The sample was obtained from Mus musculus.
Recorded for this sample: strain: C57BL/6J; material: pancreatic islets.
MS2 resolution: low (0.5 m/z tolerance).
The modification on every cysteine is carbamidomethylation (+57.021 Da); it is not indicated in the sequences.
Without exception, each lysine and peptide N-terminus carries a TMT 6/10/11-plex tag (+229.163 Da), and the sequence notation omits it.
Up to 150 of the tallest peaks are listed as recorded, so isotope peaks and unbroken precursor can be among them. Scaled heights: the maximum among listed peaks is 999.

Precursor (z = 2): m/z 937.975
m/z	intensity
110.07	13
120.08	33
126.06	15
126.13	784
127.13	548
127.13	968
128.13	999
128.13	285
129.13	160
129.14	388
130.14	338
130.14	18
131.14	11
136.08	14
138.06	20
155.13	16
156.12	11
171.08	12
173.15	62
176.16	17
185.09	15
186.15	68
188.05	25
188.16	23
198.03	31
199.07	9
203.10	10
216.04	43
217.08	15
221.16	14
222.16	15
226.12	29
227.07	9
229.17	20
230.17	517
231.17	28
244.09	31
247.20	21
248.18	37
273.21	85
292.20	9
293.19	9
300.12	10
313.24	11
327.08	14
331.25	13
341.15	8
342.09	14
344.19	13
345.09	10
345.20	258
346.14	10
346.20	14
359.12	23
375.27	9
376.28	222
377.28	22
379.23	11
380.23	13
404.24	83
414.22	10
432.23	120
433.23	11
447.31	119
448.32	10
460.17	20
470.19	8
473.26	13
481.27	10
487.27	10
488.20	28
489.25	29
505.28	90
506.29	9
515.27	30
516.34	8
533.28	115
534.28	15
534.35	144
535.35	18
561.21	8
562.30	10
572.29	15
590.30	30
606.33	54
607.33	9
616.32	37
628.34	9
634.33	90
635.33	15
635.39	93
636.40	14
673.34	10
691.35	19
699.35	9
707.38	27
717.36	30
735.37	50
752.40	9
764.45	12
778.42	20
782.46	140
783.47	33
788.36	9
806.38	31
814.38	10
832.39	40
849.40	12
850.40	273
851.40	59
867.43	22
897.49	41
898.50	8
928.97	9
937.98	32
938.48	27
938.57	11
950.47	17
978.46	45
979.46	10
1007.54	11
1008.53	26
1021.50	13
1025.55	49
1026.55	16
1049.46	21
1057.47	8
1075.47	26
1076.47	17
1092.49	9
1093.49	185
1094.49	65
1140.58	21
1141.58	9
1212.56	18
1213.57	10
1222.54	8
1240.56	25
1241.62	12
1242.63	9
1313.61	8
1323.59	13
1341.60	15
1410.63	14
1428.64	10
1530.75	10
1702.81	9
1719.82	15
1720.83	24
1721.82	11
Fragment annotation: y1 = 376.28; y4 = 735.37; y5 = 850.40; y6 = 1093.49; y7 = 1240.56; b2 = 488.20; b3 = 635.39; b4 = 782.46; b5 = 1025.55; b6 = 1140.58; y2-18 = 505.28; y6-18 = 1075.47; b4-18 = 764.45; b5-18 = 1007.54; a1 = 331.25; a2 = 460.17; imm(F) = 120.08; y1 M+1 = 377.28; b4 M+1 = 783.47; y5 M+1 = 851.40; b5 M+1 = 1026.55; y6-18 M+1 = 1076.47; y6 M+1 = 1094.49; b6 M+1 = 1141.58; y7 M+1 = 1241.62
Putative peptide: EEFFY[Phospho]DVIFK 99%
Formula: C83[13C]8H130N13[15N]2O25P; Monoisotopic mass: 1873.9309 Da; Cleavages seen: 6 of 9; Precursor neutral mass: 1873.935 Da; Residues the ladder does not order: E1-E2, V7-F9